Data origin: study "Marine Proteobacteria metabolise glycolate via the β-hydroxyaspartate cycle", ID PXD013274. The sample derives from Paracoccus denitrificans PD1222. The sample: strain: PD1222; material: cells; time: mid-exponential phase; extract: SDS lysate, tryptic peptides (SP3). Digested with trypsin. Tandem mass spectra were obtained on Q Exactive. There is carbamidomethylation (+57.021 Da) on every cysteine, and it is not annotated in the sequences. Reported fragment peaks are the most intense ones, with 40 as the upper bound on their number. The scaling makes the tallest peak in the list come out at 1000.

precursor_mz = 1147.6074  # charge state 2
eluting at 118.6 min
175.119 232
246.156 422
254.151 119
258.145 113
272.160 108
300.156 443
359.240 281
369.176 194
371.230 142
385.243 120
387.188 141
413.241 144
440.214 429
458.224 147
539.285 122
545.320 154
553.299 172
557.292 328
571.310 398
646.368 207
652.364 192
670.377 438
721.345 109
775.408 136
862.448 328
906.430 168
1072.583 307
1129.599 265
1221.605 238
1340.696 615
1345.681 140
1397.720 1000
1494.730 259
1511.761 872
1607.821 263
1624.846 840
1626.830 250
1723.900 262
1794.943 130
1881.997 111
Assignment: LADLSAVLNGPNGPLSETWIAR
Probability correct: 0.99
Modifications: none; Elemental formula: C102H164N28O32; Mass error: -2.8 ppm; Matched intensity: 80%; Cleavages seen: 17 of 21; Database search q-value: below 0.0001; Protein match: Glucans biosynthesis protein G (Pden_1314, A1B1M5); Precursor neutral mass: 2293.200 Da
Labelled peaks: 175.119 is y(1) | 246.156 is y(2) | 359.240 is y(3) | 545.320 is y(4) | 646.368 is y(5) | 775.408 is y(6) | 862.448 is y(7) | 1072.583 is y(9) | 1129.599 is y(10) | 1340.696 is y(12) | 1397.720 is y(13) | 1511.761 is y(14) | 1624.846 is y(15) | 1723.900 is y(16) | 1794.943 is y(17) | 1881.997 is y(18) | 300.156 is b(3) | 413.241 is b(4) | 571.310 is b(6) | 670.377 is b(7) | 1494.730 is y(14)-NH3 | 1607.821 is y(15)-NH3 | 553.299 is b(6)-H2O | 652.364 is b(7)-H2O | 272.160 is a(3) | 385.243 is a(4) | 258.145 is SAV internal | 371.230 is LSAV internal | 387.188 is ADLS internal